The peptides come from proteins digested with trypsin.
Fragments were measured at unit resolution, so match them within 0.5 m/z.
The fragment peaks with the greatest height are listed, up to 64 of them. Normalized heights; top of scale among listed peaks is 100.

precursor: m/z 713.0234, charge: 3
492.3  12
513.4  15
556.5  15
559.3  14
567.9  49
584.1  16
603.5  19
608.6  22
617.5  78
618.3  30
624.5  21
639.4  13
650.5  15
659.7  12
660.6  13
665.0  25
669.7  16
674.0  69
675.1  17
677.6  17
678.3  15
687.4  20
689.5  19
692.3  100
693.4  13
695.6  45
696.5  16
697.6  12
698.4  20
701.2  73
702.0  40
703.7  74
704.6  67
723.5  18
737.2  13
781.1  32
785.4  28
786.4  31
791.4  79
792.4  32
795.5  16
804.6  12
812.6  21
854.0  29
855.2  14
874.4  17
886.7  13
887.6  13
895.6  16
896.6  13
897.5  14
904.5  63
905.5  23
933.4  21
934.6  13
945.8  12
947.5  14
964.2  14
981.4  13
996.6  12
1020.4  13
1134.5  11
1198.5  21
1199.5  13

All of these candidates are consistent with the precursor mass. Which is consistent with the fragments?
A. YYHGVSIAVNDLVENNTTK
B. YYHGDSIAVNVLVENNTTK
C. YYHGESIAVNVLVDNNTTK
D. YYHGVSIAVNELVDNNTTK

YYHGESIAVNVLVDNNTTK, choice C. Series b and y, matched ions: 4 for A, 4 for B, 16 for C and 10 for D.

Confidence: very strong
Fragment matches:
- 692.3: y6
- 791.4: y7
- 617.5: b11++
- 701.2: y13++
- 674.0: b12++
- 904.5: y8
- 567.9: b10++
- 781.1: b14++
- 792.4: y7 iso1
- 905.5: y8 iso1
- 723.5: b13++
- 650.5: b5
- 737.2: b6
- 693.4: y6 iso1
- 1020.4: b9
- 945.8: b17++
- 1134.5: b10